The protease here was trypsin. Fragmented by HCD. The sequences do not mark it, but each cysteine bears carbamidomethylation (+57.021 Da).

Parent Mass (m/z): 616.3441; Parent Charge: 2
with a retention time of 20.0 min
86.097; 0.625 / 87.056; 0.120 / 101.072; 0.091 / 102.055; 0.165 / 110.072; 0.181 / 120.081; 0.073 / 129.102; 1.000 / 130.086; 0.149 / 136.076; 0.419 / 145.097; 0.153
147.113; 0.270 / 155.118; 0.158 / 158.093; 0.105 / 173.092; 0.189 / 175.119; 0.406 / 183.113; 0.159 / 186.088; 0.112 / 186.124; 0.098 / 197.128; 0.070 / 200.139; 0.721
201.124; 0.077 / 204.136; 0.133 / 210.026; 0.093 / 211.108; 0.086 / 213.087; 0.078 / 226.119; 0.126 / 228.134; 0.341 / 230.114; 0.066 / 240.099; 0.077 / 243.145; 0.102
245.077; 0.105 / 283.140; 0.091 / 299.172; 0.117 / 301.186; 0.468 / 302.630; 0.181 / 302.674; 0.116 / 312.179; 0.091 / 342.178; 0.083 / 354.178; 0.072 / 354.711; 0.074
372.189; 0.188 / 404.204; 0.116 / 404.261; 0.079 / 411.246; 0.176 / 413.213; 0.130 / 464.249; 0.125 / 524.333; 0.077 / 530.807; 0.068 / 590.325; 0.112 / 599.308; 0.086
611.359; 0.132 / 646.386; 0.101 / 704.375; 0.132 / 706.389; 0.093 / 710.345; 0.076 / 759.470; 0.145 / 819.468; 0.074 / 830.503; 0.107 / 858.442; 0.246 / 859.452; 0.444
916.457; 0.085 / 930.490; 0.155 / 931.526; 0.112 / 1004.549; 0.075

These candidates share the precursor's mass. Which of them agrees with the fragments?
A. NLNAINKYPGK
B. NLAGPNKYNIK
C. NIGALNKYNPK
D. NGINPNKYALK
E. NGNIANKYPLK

A, i.e. NLNAINKYPGK.

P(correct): 99%
Labelled peaks: 86.097: imm L/I | 87.056: a1 | 129.102: y1-H2O | 130.086: y1-NH3 | 136.076: imm Y | 147.113: y1 | 186.124: y2-H2O | 200.139: a2 | 204.136: y2 | 211.108: b2-NH3 | 228.134: b2 | 299.172: internal LNA | 301.186: y3 | 342.178: b3 | 413.213: b4 | 464.249: y4 | 706.389: y6 | 819.468: y7 | 1004.549: y9